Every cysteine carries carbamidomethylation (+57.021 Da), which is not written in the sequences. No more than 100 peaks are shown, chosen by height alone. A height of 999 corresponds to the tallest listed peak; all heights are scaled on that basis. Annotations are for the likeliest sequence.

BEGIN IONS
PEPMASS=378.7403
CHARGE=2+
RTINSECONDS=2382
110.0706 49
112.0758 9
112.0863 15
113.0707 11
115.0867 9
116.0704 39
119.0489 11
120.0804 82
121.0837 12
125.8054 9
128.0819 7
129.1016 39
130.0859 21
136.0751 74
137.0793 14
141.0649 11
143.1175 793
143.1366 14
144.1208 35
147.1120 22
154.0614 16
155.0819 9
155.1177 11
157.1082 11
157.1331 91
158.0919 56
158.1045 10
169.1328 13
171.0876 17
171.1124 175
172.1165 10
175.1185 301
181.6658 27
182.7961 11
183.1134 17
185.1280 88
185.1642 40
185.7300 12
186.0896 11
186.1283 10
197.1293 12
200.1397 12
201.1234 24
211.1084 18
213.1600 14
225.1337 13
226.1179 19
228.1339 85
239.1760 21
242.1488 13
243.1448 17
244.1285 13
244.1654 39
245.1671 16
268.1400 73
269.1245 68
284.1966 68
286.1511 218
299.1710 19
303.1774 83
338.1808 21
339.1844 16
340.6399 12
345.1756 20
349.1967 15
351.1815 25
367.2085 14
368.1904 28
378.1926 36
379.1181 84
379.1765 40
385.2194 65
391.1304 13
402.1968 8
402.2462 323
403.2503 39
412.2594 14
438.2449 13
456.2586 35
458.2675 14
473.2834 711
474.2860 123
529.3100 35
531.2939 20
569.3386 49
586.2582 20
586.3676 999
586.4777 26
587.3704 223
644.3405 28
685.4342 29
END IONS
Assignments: 175.12 is y1, 303.18 is y2, 402.25 is y3, 473.28 is y4, 586.37 is y5, 685.43 is y6, 171.11 is b2, 284.20 is b3, 157.11 is y1-H2O, 158.09 is y1-NH3, 286.15 is y2-NH3, 385.22 is y3-NH3, 456.26 is y4-NH3, 569.34 is y5-NH3, 143.12 is a2, 157.13 is LA-CO internal, 185.13 is LA internal, 185.16 is VL-CO internal, 200.14 is VQ-CO internal, 213.16 is VL internal, 228.13 is VQ internal, 299.17 is AVQ internal, 112.09 is imm. R-NH3, 144.12 is a2 iso1, 172.12 is b2 iso1, 403.25 is y3 iso1, 474.29 is y4 iso1, 587.37 is y5 iso1
Possible peptides:
#1 AVLAVQR: confident
PTMs: none; Elemental formula: C33H61N11O9; Monoisotopic mass: 755.4654 Da; Species: Mycobacterium tuberculosis; Observed mass: 755.466 Da

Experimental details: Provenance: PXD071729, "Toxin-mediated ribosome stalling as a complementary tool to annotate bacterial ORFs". Sample origin: Mycobacterium tuberculosis H37Rv. Proteolysis: trypsin. Instrument used: Orbitrap Eclipse.